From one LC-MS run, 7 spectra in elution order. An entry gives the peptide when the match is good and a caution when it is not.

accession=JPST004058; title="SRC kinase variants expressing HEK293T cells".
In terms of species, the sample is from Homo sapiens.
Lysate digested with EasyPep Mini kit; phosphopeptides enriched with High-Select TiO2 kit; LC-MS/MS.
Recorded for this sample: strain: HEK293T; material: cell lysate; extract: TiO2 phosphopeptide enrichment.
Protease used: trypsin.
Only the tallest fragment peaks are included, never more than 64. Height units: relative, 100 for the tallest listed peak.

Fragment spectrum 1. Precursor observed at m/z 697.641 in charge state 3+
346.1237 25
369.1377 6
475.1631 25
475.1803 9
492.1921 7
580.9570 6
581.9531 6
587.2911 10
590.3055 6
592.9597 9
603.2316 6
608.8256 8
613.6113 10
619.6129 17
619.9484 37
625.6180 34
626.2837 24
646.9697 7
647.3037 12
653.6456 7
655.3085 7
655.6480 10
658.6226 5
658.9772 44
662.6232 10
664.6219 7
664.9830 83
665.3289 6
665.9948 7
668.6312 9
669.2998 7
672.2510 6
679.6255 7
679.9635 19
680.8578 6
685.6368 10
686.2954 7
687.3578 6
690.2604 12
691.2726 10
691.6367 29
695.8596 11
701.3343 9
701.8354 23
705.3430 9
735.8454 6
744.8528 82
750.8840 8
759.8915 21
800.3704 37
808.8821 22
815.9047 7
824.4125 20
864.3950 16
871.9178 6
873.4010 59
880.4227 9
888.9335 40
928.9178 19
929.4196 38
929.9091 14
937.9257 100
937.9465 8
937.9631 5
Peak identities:
937.9257 → y16^2
664.9830 → p-98^3
744.8528 → y13^2
873.4010 → y15^2
888.9335 → y16-98^2
929.4196 → y16-17^2
800.3704 → y14-17^2
625.6180 → y16^3
691.6367 → p-18^3
346.1237 → b3
475.1631 → b4
808.8821 → y14^2
759.8915 → y14-98^2
824.4125 → y15-98^2
928.9178 → y16-18^2
864.3950 → y15-18^2
690.2604 → b6
695.8596 → y13-98^2
701.3343 → y12^2
705.3430 → y6
668.6312 → y17^3
608.8256 → y11-98^2
603.2316 → b5
672.2510 → b6-18
590.3055 → y5
735.8454 → y13-18^2
Suggested sequence: SEEEQSSSS(ph)VKKDETNVK
Estimated confidence: tentative, 45%
Also possible: SEEEQSSS(ph)SVKKDETNVK, doubtful, 30%; SEEEQSS(ph)SSVKKDETNVK, doubtful, 10%
Positional isomers that this scan does not fully resolve.
Taxon: Homo sapiens

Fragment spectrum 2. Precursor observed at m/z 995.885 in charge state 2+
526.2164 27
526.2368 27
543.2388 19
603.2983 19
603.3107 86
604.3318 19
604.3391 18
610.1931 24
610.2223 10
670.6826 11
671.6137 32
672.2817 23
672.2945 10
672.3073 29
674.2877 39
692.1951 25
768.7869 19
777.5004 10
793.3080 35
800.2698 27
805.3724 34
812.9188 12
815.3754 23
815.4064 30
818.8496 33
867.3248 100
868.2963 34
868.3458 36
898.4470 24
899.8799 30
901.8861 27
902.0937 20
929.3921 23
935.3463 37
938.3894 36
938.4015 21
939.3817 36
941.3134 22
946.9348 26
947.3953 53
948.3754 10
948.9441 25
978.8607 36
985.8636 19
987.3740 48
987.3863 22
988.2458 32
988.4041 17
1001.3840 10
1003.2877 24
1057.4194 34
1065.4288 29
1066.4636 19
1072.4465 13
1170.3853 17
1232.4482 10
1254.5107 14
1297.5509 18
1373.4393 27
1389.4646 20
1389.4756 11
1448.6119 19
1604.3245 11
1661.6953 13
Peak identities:
867.3248 → y15^2
603.3107 → y5
987.3740 → p-17^2
805.3724 → y7
526.2164 → b5-17
672.2817 → b6
543.2388 → b5
1232.4482 → y10
Suggested sequence: QEPTSESS(ph)MEDSPTTER
Estimated confidence: tentative, 50%
Also possible: QEPTSESSMEDS(ph)PTTER, doubtful, 35%
Positional isomers that this scan does not fully resolve.
Taxon: Homo sapiens

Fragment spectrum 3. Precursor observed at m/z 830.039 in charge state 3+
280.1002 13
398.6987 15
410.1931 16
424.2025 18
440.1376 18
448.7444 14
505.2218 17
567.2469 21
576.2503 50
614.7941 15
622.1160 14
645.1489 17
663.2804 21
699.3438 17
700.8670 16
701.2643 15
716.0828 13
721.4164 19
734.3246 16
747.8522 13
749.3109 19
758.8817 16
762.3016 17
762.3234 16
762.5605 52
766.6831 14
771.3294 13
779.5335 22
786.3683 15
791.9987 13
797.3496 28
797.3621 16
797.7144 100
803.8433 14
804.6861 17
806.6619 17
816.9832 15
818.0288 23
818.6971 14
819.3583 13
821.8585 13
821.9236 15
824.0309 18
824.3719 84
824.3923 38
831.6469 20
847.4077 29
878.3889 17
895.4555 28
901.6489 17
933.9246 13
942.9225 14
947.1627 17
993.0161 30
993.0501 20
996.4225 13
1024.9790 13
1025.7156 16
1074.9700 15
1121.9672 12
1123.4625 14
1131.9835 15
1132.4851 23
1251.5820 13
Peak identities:
824.3719 → p-17^3
576.2503 → b10^2
847.4077 → y7
1132.4851 → y20^2 M+1
663.2804 → b12^2
567.2469 → b10-18^2
824.0309 → p-18^3
424.2025 → y7^2
734.3246 → y6
762.3234 → b14-17^2
1131.9835 → y20^2
1123.4625 → y20-17^2
996.4225 → y17^2
1121.9672 → b20^2
Suggested sequence: KPDGVKES(ph)TESSNTTIEDEDVK
Estimated confidence: doubtful, 20%
Also possible: KPDGVKESTESS(ph)NTTIEDEDVK, doubtful, 15%; KPDGVKESTESSNTT(ph)IEDEDVK, doubtful, 15%; KPDGVKESTESSNT(ph)TIEDEDVK, doubtful, 15%
Positional isomers that this scan does not fully resolve.

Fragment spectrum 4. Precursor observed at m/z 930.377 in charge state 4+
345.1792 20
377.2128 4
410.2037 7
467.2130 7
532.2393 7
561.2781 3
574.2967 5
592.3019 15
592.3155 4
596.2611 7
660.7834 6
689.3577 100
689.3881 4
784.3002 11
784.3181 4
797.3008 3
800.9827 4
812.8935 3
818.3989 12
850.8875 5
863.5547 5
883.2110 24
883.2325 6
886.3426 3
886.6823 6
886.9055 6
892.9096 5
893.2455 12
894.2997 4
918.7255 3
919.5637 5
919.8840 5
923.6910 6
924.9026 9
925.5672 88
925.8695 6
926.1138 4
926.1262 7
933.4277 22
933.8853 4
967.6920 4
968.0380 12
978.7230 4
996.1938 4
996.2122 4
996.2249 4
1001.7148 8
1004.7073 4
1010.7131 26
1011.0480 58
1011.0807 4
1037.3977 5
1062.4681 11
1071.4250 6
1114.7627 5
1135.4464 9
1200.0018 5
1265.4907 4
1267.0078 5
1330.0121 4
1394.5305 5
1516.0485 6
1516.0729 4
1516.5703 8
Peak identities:
689.3577 → y7
1011.0480 → b25^3 M+1
1010.7131 → b25^3
933.4277 → y9
345.1792 → y7^2
592.3019 → y6
818.3989 → y8
1062.4681 → y10
1135.4464 → b19^2
596.2611 → y11^2
926.1262 → p-18^4 M+1
467.2130 → y9^2
660.7834 → y12^2
886.6823 → b22^3 M+1
925.8695 → p-18^4
1114.7627 → b29^3
574.2967 → y6-18
377.2128 → y3
926.1138 → p-17^4
967.6920 → b24^3
886.3426 → b22^3
Suggested sequence: S(ph)VSDPVEDKKEQESDEEEEEEEEDEPSGATTR
Estimated confidence: doubtful, 35%
Also possible: SVSDPVEDKKEQES(ph)DEEEEEEEEDEPSGATTR, doubtful, 30%; SVS(ph)DPVEDKKEQESDEEEEEEEEDEPSGATTR, doubtful, 25%
Positional isomers that this scan does not fully resolve.
Taxon: Homo sapiens

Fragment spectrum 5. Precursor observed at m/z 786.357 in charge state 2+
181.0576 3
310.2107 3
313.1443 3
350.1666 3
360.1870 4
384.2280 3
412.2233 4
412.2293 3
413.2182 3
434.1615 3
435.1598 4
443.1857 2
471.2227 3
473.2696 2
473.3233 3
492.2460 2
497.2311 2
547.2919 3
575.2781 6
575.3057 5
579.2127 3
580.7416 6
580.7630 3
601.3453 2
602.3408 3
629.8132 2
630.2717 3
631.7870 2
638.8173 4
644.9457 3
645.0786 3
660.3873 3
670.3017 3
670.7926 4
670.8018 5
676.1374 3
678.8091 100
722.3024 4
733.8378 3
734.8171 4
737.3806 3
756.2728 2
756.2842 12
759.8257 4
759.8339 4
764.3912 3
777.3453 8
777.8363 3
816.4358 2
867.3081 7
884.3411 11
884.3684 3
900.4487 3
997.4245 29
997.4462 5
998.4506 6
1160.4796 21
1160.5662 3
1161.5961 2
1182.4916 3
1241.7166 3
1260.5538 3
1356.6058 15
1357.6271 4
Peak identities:
678.8091 → y10^2
997.4245 → y7
1160.4796 → y8
1356.6058 → y10
756.2842 → y5
884.3411 → y6
777.3453 → p-18^2
867.3081 → y6-17
580.7416 → y8^2
575.2781 → b5
412.2233 → b4
434.1615 → y6-17^2
630.2717 → y9^2
1260.5538 → b10
670.3017 → y10-17^2
777.8363 → p-17^2
733.8378 → y11-18^2
816.4358 → b7
Suggested sequence: SQPVYIQY(ph)SNHR
Estimated confidence: confident, 99%
Also possible: none found
Modifications: phosphorylation on Y8; Matched intensity: 62%; Taxon: Homo sapiens

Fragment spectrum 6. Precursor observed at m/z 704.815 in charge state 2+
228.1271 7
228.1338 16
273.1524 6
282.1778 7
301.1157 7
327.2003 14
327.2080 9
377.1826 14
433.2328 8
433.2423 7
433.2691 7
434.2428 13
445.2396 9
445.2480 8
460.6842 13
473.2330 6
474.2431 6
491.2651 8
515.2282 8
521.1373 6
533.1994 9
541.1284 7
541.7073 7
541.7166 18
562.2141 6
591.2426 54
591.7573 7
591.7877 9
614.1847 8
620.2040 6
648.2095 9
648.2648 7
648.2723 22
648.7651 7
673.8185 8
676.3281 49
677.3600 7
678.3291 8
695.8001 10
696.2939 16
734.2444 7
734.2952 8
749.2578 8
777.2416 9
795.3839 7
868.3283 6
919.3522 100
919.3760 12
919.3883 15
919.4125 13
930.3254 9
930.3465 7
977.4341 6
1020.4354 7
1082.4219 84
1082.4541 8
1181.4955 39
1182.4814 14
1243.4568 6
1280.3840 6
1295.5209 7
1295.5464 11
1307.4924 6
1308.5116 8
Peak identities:
919.3522 → y8
1082.4219 → y9
591.2426 → y10^2
676.3281 → y7
1181.4955 → y10
648.2723 → y11^2
541.7166 → y9^2
228.1338 → b2
696.2939 → p-17^2
327.2003 → b3
377.1826 → int. NVY
695.8001 → p-18^2
533.1994 → y9-17^2
433.2423 → y5
1295.5209 → y11
473.2330 → b4-17
Suggested sequence: INVYY(ph)NEATGGK
Estimated confidence: confident, 99%
Also possible: none found
Modifications: phosphorylation on Y5; Matched intensity: 54%; Taxon: Homo sapiens

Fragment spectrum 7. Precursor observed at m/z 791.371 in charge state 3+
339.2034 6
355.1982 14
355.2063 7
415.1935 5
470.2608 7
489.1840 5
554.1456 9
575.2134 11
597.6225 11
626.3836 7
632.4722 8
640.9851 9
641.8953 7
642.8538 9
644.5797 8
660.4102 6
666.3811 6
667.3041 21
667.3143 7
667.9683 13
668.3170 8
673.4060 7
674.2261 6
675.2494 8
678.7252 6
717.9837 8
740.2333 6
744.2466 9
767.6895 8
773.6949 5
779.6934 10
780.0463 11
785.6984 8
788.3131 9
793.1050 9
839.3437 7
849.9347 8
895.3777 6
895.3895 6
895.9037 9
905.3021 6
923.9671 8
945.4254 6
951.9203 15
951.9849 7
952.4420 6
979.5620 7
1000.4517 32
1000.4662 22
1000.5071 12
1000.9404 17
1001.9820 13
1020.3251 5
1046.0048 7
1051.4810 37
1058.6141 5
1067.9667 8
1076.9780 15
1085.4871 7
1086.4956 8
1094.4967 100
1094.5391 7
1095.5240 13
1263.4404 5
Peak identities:
1094.4967 → y19^2
1000.4517 → y17^2
951.9203 → y16^2
355.1982 → b4-18
788.3131 → y13^2
767.6895 → y20^3
675.2494 → y5
785.6984 → p-17^3
470.2608 → b5
979.5620 → b10-17
1085.4871 → y19-18^2
895.3895 → y15^2
905.3021 → y7
1263.4404 → y10
489.1840 → y3
1020.3251 → y8
Suggested sequence: AISTPIITAQLDKDDDADY(ph)AR
Estimated confidence: confident, 99%
Also possible: none found
Modifications: phosphorylation on Y19; Matched intensity: 35%; Taxon: Homo sapiens